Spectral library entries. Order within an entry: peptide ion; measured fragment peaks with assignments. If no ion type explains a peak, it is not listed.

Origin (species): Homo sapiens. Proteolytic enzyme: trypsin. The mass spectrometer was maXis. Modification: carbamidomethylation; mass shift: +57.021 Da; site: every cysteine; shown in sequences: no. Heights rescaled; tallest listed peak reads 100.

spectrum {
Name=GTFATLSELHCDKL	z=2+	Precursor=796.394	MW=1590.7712
peak	mass/charge	Relative intensity	ion
1	288.134	5	b3-H2O
2	375.223	4	y3
3	377.181	4	b4
4	460.226	20	b5-H2O
5	535.258	26	y4
6	573.308	10	b6-H2O
7	660.333	2	b7-H2O
8	672.322	22	y5
9	717.349	16	y12 2+
10	785.413	3	y6
11	789.378	3	b8-H2O
12	807.386	5	b8
13	983.461	4	y8-H2O
14	1001.472	45	y8
15	1114.555	17	y9
16	1215.596	41	y10
17	1286.644	17	y11
18	1591.782	100	parent
}
Chance of being right: 99%